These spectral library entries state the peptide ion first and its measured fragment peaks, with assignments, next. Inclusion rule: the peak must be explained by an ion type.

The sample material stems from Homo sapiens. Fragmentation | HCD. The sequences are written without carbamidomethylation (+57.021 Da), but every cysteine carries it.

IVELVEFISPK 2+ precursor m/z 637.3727
102.055[8] (immonium E)
120.081[31] (immonium F)
129.102[15] (y(1)-H2O)
130.086[8] (y(1)-NH3)
147.113[15] (y(1))
183.113[4] (internal IS-H2O)
185.165[100] (a(2))
201.123[11] (internal IS)
213.159[47] (b(2))
215.138[10] (internal EL-CO)
226.155[4] (y(2)-H2O)
229.118[20] (internal VE)
243.132[10] (internal EL)
244.165[26] (y(2))
277.118[4] (internal EF)
313.186[4] (y(3)-H2O)
324.192[5] (b(3)-H2O)
331.197[36] (y(3))
342.202[31] (b(3))
376.185[5] (internal VEF)
444.286[6] (y(4))
455.288[5] (b(4))
489.270[4] (internal LVEF)
591.350[11] (y(5))
720.393[18] (y(6))
819.459[18] (y(7))
932.550[12] (y(8))
1043.577[5] (y(9)-H2O)
1061.587[27] (y(9))
1160.664[5] (y(10))
Reliability: firm

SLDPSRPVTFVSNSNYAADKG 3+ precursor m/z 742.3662
120.081[35] (immonium F)
136.076[10] (immonium Y)
169.134[3] (internal PV-CO)
173.128[100] (a(2))
187.108[4] (y(2)-NH3)
197.128[3] (internal PV)
201.123[33] (b(2))
202.082[5] (internal SN)
204.133[6] (y(2))
213.087[3] (internal DP)
229.119[5] (internal LD)
316.150[21] (b(3))
319.161[15] (y(3))
341.194[6] (internal PSR)
390.199[14] (y(4))
461.235[14] (y(5))
537.316[3] (internal PSRPV)
624.300[9] (y(6))
638.366[4] (internal PSRPVT)
656.336[5] (b(6))
738.342[10] (y(7))
825.375[15] (y(8))
852.455[8] (b(8))
935.493[7] (b(9)-H2O)
939.418[16] (y(9))
953.512[12] (b(9))
1009.425[7] (y(10)-NH3)
1026.449[33] (y(10))
1072.576[4] (a(10))
1100.573[16] (b(10))
1125.514[3] (y(11))
1199.643[4] (b(11))
Reliability: firm

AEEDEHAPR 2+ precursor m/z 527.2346
173.092[62] (a(2))
201.088[78] (b(2))
272.173[64] (y(2))
343.210[70] (y(3))
362.672[9] (y(6) 2+)
418.189[36] (y(7)-H2O 2+)
427.195[100] (y(7) 2+)
445.155[9] (b(4))
480.269[48] (y(4))
482.710[23] (y(8)-H2O 2+)
491.715[42] (y(8) 2+)
518.232[31] (precursor-H2O 2+)
609.309[28] (y(5))
683.262[8] (a(6))
711.259[30] (b(6))
724.333[42] (y(6))
782.291[30] (b(7))
853.380[81] (y(7))
Reliability: firm

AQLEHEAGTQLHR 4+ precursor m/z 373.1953
110.072[70] (immonium H)
129.067[7] (internal AG)
156.594[9] (y(2) 2+)
158.093[9] (y(1)-NH3)
175.120[78] (y(1))
183.077[43] (b(2)-NH3)
200.104[32] (b(2))
213.136[10] (y(3) 2+)
239.115[8] (internal EH-CO)
249.100[30] (internal EH-H2O)
267.111[40] (internal EH)
268.652[18] (y(4)-NH3 2+)
294.169[7] (y(2)-H2O)
295.153[8] (y(2)-NH3)
312.180[98] (y(2))
327.690[7] (y(5) 2+)
350.184[22] (y(9) 3+)
378.143[9] (internal EHE-H2O)
380.194[12] (internal LEH)
391.719[7] (y(7) 2+)
396.154[7] (internal EHE)
425.264[100] (y(3))
430.892[15] (y(11) 3+)
447.237[11] (y(8)-H2O 2+)
509.238[8] (internal LEHE)
516.261[7] (y(9)-NH3 2+)
524.770[19] (y(9) 2+)
536.297[35] (y(4)-NH3)
553.323[41] (y(4))
654.373[7] (y(5))
691.305[15] (b(6)-NH3)
711.395[21] (y(6))
782.429[22] (y(7))
911.469[12] (y(8))
Reliability: firm